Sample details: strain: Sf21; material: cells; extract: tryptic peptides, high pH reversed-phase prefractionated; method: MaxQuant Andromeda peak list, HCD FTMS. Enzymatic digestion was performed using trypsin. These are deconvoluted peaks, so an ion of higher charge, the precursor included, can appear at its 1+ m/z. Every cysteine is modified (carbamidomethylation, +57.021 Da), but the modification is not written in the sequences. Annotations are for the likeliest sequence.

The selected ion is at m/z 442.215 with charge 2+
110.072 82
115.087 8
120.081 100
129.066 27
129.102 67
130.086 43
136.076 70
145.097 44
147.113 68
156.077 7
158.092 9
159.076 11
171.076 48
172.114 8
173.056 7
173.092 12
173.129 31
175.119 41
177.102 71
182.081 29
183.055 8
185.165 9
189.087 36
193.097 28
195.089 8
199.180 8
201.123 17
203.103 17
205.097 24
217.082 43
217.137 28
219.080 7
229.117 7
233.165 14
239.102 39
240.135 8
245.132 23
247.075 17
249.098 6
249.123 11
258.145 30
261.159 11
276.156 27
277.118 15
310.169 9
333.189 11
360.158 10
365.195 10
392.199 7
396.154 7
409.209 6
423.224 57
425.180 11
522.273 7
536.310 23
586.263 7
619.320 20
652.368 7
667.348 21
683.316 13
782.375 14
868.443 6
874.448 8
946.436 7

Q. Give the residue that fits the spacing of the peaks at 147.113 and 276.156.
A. For a gap of 129.043, the match is glutamate (E), with residue mass 129.043.

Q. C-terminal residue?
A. Lysine [K].

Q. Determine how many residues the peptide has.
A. It contains 7 residues.

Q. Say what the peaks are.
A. {"120.081": "imm. F", "129.102": "y1-H2O", "130.086": "y1-NH3", "147.113": "y1", "189.087": "a2", "217.082": "b2", "258.145": "y2-H2O", "276.156": "y2", "360.158": "internal-DMI", "392.199": "internal-MIF", "423.224": "y3", "536.310": "y4", "667.348": "y5", "782.375": "y6"}

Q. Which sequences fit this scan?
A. TDMIFEK
Conf.: 0.99